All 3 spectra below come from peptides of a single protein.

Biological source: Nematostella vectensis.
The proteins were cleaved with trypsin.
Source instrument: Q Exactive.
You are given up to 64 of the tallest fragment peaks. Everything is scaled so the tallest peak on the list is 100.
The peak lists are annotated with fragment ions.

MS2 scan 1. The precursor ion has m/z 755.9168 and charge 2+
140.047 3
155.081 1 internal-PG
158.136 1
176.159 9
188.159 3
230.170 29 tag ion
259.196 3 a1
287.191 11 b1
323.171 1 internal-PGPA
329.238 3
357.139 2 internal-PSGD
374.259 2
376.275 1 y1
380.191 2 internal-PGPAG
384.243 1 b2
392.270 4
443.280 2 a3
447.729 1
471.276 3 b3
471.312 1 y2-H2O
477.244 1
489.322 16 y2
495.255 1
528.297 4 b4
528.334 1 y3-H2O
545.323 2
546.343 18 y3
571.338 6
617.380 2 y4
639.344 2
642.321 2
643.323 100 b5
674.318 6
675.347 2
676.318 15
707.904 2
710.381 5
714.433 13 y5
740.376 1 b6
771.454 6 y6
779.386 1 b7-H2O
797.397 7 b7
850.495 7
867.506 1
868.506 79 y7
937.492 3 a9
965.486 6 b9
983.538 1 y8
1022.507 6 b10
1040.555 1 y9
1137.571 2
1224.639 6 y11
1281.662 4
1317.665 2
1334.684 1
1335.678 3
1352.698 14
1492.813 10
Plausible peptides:
1) [TMT6plex]-GPSGDPGPAGP[Oxidation]K[TMT6plex]: 90%

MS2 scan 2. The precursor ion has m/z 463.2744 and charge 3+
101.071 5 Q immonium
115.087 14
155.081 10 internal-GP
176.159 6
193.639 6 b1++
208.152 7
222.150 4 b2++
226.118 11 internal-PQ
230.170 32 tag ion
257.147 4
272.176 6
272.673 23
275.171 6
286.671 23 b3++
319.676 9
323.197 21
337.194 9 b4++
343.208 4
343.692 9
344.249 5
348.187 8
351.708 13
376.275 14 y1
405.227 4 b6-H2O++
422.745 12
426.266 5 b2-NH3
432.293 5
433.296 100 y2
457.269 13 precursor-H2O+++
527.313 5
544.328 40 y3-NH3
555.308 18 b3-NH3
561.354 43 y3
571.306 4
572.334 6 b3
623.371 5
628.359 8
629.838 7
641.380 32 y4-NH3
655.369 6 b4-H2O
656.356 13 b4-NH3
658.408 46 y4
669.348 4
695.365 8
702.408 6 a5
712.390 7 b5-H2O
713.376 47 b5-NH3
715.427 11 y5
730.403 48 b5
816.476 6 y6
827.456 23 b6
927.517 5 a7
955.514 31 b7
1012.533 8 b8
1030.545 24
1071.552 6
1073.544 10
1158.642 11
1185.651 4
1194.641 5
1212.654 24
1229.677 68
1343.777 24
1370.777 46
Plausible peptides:
1) [TMT6plex]-RGETGPQGK[TMT6plex]: 99%

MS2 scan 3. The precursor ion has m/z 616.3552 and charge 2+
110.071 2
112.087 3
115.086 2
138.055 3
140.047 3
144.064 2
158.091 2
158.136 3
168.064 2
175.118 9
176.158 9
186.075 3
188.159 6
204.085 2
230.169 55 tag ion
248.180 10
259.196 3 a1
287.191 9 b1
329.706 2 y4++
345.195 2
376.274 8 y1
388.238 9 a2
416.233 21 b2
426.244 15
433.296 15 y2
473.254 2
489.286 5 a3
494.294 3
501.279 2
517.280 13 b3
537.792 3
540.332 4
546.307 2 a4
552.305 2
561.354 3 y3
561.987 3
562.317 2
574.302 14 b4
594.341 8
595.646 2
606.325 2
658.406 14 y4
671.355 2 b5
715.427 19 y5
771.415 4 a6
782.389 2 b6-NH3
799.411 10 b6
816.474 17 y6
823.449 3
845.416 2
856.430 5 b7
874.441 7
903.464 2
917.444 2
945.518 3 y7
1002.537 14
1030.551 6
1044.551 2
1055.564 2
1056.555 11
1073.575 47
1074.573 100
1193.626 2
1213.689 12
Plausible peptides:
1) [TMT6plex]-GETGPQGK[TMT6plex]: 99%

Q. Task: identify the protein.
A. Uncharacterized protein (NEMVEDRAFT_v1g205488, A7S1U6).

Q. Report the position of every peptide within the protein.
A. RGETGPQGK (114-122), GETGPQGK (115-122), GPSGDPGPAGPK (136-147).

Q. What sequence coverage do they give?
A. The protein has 691 residues and they cover 21 of them (3%).